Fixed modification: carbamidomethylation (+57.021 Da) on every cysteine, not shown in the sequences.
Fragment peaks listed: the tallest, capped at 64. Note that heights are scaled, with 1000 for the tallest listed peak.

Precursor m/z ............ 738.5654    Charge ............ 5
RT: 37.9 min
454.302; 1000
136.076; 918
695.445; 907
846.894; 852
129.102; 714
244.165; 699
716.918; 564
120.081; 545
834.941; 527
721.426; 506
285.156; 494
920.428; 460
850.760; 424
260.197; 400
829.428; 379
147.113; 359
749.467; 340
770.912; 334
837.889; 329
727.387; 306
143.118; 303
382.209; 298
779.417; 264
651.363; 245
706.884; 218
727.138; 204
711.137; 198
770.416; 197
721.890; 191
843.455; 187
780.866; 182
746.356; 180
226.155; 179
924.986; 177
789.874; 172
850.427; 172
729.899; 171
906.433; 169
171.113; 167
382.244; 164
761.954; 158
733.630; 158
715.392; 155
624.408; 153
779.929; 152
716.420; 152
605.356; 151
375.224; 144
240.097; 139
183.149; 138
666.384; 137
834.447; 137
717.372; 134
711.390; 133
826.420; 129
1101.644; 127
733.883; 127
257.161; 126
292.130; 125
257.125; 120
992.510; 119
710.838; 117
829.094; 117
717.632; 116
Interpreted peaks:
120.081 imm. F
129.102 y1-H2O
136.076 imm. Y
143.118 a2
147.113 y1
171.113 b2
257.125 int(QQ)
260.197 y2
292.130 int(YQ)
375.224 y3
651.363 y11^2+
666.384 y5
706.884 y12-NH3^2+
710.838 b12^2+
715.392 y12^2+
746.356 b13^2+
770.416 y13-H2O^2+
770.912 y13-NH3^2+
779.417 y13^2+
780.866 b14-H2O^2+
789.874 b14^2+
834.447 y14-H2O^2+
834.941 y14-NH3^2+
837.889 b15-H2O^2+
843.455 y14^2+
846.894 b15^2+
920.428 b16^2+
924.986 y15^2+
1101.644 y9
Call: AVETKDERFEQSASNFYQQQAEGHKLYKDLK picked at isotope +1 (confidence 85%)
Modifications: none
Chemical formula: C162H247N45O54
Theoretical neutral mass: 3686.7965 Da
Protein's organism: Homo sapiens
Observed mass: 3687.791 Da (M+1 peak)
Order taken from the database: A1-V2, E3-S12, A21-E22, G23-L26, Y27-K28

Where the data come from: The biological material was derived from Homo sapiens. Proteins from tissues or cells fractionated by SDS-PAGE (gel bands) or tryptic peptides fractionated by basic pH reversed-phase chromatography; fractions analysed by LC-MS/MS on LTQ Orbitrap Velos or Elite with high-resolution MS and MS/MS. The sample: clinical group: histologically normal; time: adult; material: natural killer cells; extract: basic reversed-phase peptide fractionation; method: basic reversed-phase fractionation, LTQ Orbitrap Elite; fraction: 13. Enzyme: trypsin. Tandem mass spectra were obtained by HCD.